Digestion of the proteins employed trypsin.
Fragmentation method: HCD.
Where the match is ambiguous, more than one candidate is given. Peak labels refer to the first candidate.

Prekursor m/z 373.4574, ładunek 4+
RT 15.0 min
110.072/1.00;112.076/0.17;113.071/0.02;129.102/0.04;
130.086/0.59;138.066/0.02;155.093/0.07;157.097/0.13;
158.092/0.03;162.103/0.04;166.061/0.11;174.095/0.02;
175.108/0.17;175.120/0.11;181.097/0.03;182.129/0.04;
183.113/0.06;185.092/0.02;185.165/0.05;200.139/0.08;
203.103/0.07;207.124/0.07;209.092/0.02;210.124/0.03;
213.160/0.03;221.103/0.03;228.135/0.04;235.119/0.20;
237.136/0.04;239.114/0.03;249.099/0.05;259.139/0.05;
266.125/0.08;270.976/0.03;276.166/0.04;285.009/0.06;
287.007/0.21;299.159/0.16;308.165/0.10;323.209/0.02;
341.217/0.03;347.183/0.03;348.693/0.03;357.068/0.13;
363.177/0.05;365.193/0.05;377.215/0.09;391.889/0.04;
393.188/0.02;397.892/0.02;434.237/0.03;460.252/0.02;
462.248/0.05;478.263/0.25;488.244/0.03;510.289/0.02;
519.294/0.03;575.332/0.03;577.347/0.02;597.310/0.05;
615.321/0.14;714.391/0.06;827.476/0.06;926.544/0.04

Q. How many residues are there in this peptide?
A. Length: 13 residues.

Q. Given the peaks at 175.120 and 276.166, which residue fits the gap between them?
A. A gap of 101.046 fits threonine (T), residue mass 101.048.

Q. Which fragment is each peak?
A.
175.120: y(1)
276.166: y(2)
377.215: y(3)
478.263: y(4)
615.321: y(5)
308.165: y(5)++
714.391: y(6)
827.476: y(7)
926.544: y(8)
397.892: y(10)+++
203.103: b(2)
158.092: y(1)-NH3
259.139: y(2)-NH3
460.252: y(4)-H2O
597.310: y(5)-H2O
299.159: y(5)-H2O++
348.693: y(6)-H2O++
519.294: y(9)-NH3++
185.092: b(2)-H2O
175.108: a(2)
185.165: internal VL-CO
200.139: internal QV-CO
207.124: internal PH-CO
213.160: internal VL
221.103: internal HT-H2O
228.135: internal QV
235.119: internal PH
237.136: internal VH
239.114: internal HT
266.125: internal HQ
341.217: internal QVL
363.177: internal PHQ
365.193: internal HQV
462.248: internal PHQV
575.332: internal PHQVL
110.072: imm. H

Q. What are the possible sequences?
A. TTPHQVLVHTTTR [high, 99%]

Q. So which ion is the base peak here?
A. The signal at m/z 110.072 corresponds to imm. H, namely the immonium ion of histidine.

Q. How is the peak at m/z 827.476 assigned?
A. That's y(7) at m/z 827.476, in other words the last 7 residues (LVHTTTR), charge 1+.

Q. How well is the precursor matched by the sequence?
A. The error is +0.2 ppm relative to the theoretical m/z of 373.4573.

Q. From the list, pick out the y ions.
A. y1, y2, y3, y4, y5, y6, y7, y8 and y10.